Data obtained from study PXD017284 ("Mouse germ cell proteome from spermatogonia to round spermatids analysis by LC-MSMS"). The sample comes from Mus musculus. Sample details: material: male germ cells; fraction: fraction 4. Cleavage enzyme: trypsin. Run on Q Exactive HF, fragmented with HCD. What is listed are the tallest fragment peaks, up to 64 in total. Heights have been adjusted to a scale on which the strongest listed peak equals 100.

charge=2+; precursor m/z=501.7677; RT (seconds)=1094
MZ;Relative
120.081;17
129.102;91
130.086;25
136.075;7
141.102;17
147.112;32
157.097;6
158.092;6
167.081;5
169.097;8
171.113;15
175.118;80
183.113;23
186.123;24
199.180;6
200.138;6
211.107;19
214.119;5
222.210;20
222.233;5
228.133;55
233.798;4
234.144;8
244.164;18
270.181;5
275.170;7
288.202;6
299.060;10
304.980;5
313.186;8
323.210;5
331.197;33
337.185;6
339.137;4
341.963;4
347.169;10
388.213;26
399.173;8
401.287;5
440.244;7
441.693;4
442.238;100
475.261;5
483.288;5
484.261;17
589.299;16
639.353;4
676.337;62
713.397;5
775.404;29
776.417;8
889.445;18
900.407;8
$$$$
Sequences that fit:
- LNVSNKGDR (99%)
Mods: none
Formula: C40H71N15O15
Theoretical neutral mass: 1001.5254 Da
Mass error: -4.5 ppm
Explained intensity: 34%
Cleavages seen: 8 of 8
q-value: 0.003
Order taken from the database: none
Marked peaks:
158.09,y(1)-NH3+
175.12,y(1)+
200.14,a(2)+
211.11,b(2)-NH3+
228.13,b(2)+
347.17,y(3)+
475.26,y(4)+
589.30,y(5)+
639.35,b(6)-NH3+
676.34,y(6)+
713.40,b(7)+
775.40,y(7)+
889.45,y(8)+